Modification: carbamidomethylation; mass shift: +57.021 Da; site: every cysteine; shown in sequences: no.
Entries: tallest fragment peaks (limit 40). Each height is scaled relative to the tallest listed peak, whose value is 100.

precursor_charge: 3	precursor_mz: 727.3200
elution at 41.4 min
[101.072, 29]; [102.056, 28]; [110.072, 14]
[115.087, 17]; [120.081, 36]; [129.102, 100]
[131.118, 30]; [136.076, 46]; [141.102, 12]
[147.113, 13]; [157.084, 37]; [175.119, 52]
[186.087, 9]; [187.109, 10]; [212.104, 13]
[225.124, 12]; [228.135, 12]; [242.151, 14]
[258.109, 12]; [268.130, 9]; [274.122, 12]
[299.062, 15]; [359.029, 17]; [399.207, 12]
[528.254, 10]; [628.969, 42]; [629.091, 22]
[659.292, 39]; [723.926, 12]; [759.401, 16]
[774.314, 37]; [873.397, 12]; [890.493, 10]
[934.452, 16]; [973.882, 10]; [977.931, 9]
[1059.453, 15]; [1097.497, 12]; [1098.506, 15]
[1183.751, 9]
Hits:
1. LCFKEN[+0.9840]AEQGEVDMESHR	35%
2. LCFKENAEQGEVDMESHR picked at isotope +1	30%
3. LCFKENAEQ[+0.9840]GEVDMESHR	25%
Protein: CD99 antigen (CD99, P14209)
Assigned peaks under the best match: 101.072 imm. Q | 102.056 imm. E | 110.072 imm. H | 120.081 imm. F | 175.119 y1 | 274.122 b2 | 399.207 y3 | 528.254 y4 | 659.292 y5 | 774.314 y6 | 873.397 y7 | 1059.453 y9

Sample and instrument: The sample derives from Homo sapiens. Sample conditions: material: peripheral blood mononuclear cells; treatment: untreated control; extract: cytoplasmic proteins; method: LC-MS/MS, Q Exactive. Proteins were subjected to digestion with trypsin. Ion dissociation was performed by HCD.